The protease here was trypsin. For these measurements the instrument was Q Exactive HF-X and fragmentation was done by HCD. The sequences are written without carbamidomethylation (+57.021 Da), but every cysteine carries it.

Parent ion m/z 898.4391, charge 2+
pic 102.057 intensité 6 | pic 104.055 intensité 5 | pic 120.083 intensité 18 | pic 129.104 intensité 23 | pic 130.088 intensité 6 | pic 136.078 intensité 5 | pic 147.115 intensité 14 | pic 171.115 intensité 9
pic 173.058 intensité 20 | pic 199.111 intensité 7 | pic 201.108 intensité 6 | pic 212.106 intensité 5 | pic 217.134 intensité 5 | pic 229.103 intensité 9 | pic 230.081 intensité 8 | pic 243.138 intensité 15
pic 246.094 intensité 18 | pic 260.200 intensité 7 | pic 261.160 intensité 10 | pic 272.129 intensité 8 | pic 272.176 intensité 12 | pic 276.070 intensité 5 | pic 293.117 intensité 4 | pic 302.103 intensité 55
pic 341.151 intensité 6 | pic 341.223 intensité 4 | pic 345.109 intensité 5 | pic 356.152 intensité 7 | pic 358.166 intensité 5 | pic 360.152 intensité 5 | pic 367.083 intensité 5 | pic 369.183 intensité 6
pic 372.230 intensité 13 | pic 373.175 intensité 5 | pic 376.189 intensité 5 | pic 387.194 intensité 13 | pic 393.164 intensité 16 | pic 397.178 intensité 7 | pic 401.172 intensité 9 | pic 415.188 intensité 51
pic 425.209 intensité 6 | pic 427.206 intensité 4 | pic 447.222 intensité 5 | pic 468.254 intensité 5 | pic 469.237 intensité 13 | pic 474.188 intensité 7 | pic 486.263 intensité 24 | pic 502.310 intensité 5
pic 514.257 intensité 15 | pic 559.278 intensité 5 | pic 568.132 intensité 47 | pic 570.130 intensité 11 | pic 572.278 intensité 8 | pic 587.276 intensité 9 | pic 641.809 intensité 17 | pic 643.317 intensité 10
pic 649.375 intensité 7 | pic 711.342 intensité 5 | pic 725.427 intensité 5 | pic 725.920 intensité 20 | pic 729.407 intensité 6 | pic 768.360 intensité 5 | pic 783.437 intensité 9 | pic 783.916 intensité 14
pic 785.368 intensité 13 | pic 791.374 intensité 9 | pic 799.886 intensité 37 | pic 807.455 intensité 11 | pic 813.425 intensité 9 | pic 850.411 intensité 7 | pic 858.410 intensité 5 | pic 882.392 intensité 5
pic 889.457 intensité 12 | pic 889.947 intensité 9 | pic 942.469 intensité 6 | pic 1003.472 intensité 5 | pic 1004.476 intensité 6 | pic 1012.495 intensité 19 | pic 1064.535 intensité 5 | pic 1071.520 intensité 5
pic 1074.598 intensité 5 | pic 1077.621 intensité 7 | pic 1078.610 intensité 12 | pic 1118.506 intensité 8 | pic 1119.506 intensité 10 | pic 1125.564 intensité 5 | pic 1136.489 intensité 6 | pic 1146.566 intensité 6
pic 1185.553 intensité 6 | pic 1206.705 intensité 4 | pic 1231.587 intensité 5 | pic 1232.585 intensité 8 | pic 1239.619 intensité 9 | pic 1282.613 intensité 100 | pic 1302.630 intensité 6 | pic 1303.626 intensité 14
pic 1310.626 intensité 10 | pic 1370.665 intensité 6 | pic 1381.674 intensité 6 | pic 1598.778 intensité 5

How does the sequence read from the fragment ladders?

A neutral mass of 1794.864 Da follows from the precursor at m/z 898.4391 with charge 2+.

y-ion ladder, read starting at the C-terminus, from H2O plus a proton (19.018):
y1 147.115: +128.097 = K
y3 425.209: +278.094 = a gap that may be D + Y, or F + M, or M + M(+15.99) (this step gives no order)
y4 572.278: +147.069 = F
y5 643.317: +71.039 = A
y7 813.425: +170.108 = a gap that may be A + V, or G + L/I (this step gives no order)
y8 942.469: +129.044 = E
y9 1071.520: +129.051 = E
y10 1185.553: +114.033 = N
y11 1282.613: +97.060 = P
y12 1381.674: +99.061 = V
Between the last y ion and the whole peptide (MH+): 414.20 = a gap that this step does not resolve

From the N-terminus, the b series, with one proton (1.007) as its origin:
b2 173.058: +172.051 = a gap that may be D + G (this step gives no order)
b3 302.103: +129.045 = E
b4 415.188: +113.085 = L/I
b5 514.257: +99.069 = V

From these steps alone: (172.051 Da)ELVPNEE(170.108 Da)AF(278.094 Da)K. Each L may be isoleucine.

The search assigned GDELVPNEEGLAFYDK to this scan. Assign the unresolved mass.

172.051: GD, 172.048 by calculation
170.108: GL, 170.106 by calculation
278.094: YD, 278.090 by calculation
Whole peptide: calculated 1794.831 Da, measured 1794.864.

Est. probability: 99%
Fragment matches:
147.115: y1
425.209: y3
572.278: y4
643.317: y5
813.425: y7
942.469: y8
1071.520: y9
1185.553: y10
1282.613: y11
641.809: y11(2+)
1381.674: y12
173.058: b2
302.103: b3
415.188: b4
514.257: b5
129.104: y1-18
130.088: y1-17
397.178: b4-18
387.194: a4
486.263: a5
341.151: internal PNE
358.166: internal DEL
102.057: E immonium
120.083: F immonium
136.078: Y immonium